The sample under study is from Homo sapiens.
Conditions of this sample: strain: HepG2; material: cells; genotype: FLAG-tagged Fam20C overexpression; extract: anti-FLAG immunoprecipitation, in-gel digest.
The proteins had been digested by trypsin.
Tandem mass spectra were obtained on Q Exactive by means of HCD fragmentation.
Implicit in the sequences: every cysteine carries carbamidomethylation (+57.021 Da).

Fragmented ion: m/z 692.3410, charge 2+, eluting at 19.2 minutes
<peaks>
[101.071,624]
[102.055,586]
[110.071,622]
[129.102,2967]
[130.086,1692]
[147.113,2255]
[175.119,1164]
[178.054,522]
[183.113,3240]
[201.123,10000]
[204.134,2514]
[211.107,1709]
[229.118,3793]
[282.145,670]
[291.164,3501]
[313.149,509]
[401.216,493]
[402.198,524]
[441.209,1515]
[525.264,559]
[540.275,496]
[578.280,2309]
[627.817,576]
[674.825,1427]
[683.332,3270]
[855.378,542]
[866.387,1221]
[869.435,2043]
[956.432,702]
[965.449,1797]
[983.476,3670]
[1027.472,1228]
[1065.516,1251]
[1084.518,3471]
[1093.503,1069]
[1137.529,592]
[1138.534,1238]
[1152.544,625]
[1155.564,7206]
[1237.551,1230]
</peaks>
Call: EVATNSELVQSGK plus a sodium ion in place of a proton (+21.982 Da), site not determined
Confidence: 0.90
Next best: -
Peak assignments:
101.071  imm(Q)
102.055  a1
129.102  y1-H2O
130.086  y1-NH3
147.113  y1
201.123  a2
204.134  y2
211.107  b2-H2O
229.118  b2
282.145  b3-H2O
291.164  y3
401.216  y4-H2O
402.198  y4-NH3
578.280  y11(2+)
627.817  y12(2+)
683.332  prec-H2O(2+)
866.387  b8
869.435  y8
965.449  b9
983.476  y9
1065.516  a10
1084.518  y10
1093.503  b10
1137.529  y11-H2O
1138.534  y11-NH3
1155.564  y11
1237.551  b12